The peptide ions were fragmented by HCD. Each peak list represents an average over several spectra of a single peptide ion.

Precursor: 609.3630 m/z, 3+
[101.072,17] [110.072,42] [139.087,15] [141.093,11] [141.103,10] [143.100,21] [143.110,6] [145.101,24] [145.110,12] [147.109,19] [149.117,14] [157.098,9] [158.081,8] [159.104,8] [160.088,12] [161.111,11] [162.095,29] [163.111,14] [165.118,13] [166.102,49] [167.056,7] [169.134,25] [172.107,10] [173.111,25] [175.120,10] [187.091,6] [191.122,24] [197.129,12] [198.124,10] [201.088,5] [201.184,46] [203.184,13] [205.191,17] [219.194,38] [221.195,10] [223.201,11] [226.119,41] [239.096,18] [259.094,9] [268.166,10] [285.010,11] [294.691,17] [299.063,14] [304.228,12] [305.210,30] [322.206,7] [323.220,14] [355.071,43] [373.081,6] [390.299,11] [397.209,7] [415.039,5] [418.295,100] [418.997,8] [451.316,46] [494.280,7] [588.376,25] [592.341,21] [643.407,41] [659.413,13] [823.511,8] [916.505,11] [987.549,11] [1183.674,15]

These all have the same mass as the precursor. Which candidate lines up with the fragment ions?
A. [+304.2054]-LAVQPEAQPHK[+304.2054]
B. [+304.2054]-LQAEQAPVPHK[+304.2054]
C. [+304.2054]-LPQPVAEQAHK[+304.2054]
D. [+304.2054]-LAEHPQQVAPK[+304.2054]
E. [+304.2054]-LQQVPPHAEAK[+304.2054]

The answer is C.

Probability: 99%
Fragment annotation:
Imm-Q	101.072
Imm-H	110.072
PVA internal	268.166
y2++	294.691
tag ion	305.210
a1	390.299
PVAE internal	397.209
b1	418.295
y1	451.316
y6++	494.280
y2	588.376
y8++	592.341
b3	643.407
y3	659.413
y5	916.505
y6	987.549
y8	1183.674